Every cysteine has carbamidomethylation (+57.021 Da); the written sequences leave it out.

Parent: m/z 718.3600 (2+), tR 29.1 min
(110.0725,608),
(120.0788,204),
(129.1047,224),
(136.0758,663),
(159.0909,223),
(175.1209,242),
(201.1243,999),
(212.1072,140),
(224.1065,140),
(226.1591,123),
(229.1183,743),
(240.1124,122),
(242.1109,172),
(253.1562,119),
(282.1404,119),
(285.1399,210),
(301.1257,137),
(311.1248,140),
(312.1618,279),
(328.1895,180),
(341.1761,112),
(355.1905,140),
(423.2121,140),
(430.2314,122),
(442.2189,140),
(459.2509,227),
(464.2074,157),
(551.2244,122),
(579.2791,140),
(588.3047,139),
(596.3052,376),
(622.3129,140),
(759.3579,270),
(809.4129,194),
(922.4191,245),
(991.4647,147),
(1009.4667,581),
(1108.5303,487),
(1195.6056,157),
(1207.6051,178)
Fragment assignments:
175.1209 → y1 +R
459.2509 → y3 +FH
596.3052 → y4 +H
759.3579 → y5 +Y
922.4191 → y6 +Y
1009.4667 → y7 +S
1108.5303 → y8 +V
1207.6051 → y9 +V
229.1183 → b2 +DI
328.1895 → b3 +V
442.2189 → y3-NH3
579.2791 → y4-NH3
991.4647 → y7-H2O
201.1243 → a2
551.2244 → SYYH internal
110.0725 → Imm-H
120.0788 → Imm-F
136.0758 → Imm-Y
Match: DIVVSYYHFHR
Confidence: confident, 99%
Modified residues: none | Chemical formula: C68H94N18O17 | Monoisotopic mass: 1434.7044 Da | Share of listed intensity explained: 66% | Cleavages seen: 8 of 10 | Observed mass: 1434.705 Da | Residues whose order the peaks leave open: D1-I2, F9-H10

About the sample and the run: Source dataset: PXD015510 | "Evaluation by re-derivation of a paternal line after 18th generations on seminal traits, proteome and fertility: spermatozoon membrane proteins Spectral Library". Source species: Oryctolagus cuniculus cuniculus. The study asks whether 18 generations of selection for daily growth in a paternal rabbit line changed seminal traits, seminal plasma and sperm proteome, and fertility, comparing two groups re-derived from vitrified embryos. This dataset is the spectral library for spermatozoon membrane proteins, built from a pool of all membrane samples. The peptides result from digestion with trypsin. The spectra were recorded on TripleTOF 5600.